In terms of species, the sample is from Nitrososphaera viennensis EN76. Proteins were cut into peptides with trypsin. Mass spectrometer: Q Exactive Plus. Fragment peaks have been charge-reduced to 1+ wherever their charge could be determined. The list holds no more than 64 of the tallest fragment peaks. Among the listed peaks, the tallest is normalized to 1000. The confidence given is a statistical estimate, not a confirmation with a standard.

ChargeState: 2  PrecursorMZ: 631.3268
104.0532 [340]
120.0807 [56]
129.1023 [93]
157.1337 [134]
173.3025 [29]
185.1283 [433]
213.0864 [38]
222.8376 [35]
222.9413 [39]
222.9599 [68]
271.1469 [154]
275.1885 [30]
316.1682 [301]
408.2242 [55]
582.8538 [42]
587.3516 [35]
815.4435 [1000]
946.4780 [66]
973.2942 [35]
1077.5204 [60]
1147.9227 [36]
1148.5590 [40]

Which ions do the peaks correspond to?
y(5) 587.3516
y(7) 815.4435
y(7)^2 408.2242
y(8) 946.4780
y(9) 1077.5204
y(10) 1148.5590
b(2) 185.1283
b(3) 316.1682
a(2) 157.1337
M immonium 104.0532

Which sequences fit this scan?
IAMMPMGEILR, 0.99